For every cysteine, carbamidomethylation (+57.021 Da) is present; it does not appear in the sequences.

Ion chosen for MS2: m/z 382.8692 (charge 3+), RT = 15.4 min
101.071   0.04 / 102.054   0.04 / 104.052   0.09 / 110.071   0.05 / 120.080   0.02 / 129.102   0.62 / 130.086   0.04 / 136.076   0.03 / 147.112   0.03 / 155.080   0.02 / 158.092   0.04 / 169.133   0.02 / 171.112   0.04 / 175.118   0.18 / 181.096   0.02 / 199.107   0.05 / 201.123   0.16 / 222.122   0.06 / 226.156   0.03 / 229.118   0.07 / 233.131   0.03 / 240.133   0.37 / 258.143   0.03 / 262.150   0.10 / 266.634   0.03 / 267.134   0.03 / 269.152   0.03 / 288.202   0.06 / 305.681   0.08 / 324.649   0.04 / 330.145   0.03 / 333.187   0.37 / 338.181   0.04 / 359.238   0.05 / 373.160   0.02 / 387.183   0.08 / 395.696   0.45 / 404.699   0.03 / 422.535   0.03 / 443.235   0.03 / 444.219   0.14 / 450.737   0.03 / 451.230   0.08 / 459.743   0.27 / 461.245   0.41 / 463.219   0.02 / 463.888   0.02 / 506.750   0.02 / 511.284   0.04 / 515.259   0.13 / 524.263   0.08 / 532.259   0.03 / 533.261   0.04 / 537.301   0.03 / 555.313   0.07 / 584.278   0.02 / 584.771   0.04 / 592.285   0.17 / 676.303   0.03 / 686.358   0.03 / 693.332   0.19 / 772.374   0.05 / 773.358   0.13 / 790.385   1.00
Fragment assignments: 175.118 -> y1 +R; 262.150 -> y2 +S; 333.187 -> y3 +A; 461.245 -> y4 +Q; 592.285 -> y5 +M; 693.332 -> y6 +T; 790.385 -> y7 +P; 395.696 -> y7^2+; 459.743 -> y8^2+ +K; 524.263 -> y9^2+ +E; 229.118 -> b2 +VE; 555.313 -> b5 +KPT; 686.358 -> b6 +M; 158.092 -> y1-NH3; 443.235 -> y4-H2O; 444.219 -> y4-NH3; 222.122 -> y4-H2O^2+; 676.303 -> y6-NH3; 772.374 -> y7-H2O; 773.358 -> y7-NH3; 387.183 -> y7-NH3^2+; 450.737 -> y8-H2O^2+; 451.230 -> y8-NH3^2+; 515.259 -> y9-H2O^2+; 537.301 -> b5-H2O; 269.152 -> b5-H2O^2+; 201.123 -> a2; 171.112 -> PT-CO internal; 181.096 -> PT-H2O internal; 199.107 -> PT internal; 226.156 -> KP internal; 240.133 -> EK-H2O internal; 258.143 -> EK internal; 330.145 -> PTM internal; 101.071 -> Imm-Q; 102.054 -> Imm-E; 104.052 -> Imm-M
Best match: VEKPTMQASR - 99%
PTMs: none
Error: -0.5 ppm
Share of listed intensity explained: 77%
Cleavages seen: 9 of 9
Organism: Homo sapiens
Precursor neutral mass: 1145.586 Da

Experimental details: Taxonomy: Homo sapiens. The digesting enzyme was trypsin. MS2 fragmentation method: HCD.